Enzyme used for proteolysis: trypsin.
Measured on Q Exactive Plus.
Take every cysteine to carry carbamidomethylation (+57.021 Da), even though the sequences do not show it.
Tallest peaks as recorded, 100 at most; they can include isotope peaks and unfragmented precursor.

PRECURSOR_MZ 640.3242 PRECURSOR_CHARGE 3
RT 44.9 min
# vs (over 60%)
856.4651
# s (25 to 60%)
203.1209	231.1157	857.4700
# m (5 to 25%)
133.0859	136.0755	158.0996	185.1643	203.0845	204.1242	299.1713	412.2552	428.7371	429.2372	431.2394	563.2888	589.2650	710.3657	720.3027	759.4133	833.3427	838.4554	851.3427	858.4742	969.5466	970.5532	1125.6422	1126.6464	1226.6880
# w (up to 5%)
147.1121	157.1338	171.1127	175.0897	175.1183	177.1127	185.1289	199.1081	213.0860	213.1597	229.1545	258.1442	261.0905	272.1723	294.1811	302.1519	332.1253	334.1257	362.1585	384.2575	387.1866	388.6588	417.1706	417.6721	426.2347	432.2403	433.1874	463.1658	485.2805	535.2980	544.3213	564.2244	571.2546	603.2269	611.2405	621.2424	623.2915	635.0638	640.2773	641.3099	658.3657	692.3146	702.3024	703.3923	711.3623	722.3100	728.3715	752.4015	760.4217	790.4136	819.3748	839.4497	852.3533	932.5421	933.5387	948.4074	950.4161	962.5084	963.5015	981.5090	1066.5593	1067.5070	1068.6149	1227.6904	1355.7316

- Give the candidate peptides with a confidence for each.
  MVMAMETGVIPTNLHFK (0.99)

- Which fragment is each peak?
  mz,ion
147.1121,y1
171.1127,int(PT-28)
175.0897,int(MA-28)
185.1643,int(VI-28)
199.1081,int(PT)
203.0845,int(MA)
203.1209,a2
204.1242,a2 13C
213.1597,int(VI)
231.1157,b2
258.1442,int(TGV)
261.0905,int(ME)
294.1811,y2
302.1519,int(VMA)
332.1253,int(AME)
334.1257,int(MAM)
362.1585,b3
387.1866,int(ETGV)
426.2347,int(IPTN)
428.7371,y7^2+
429.2372,y7^2+ 13C
431.2394,y3
432.2403,y3 13C
433.1874,b4
463.1658,int(MAME)
485.2805,y8^2+
544.3213,y4
563.2888,int(PTNLH)
564.2244,b5
658.3657,y5
710.3657,int(PTNLHF)
759.4133,y6
760.4217,y6 13C
833.3427,b8-18
838.4554,y7-18
851.3427,b8
852.3533,b8 13C
856.4651,y7
857.4700,y7 13C
858.4742,y7 13C2
950.4161,b9
969.5466,y8
970.5532,y8 13C
1068.6149,y9
1125.6422,y10
1126.6464,y10 13C
1226.6880,y11
1227.6904,y11 13C
1355.7316,y12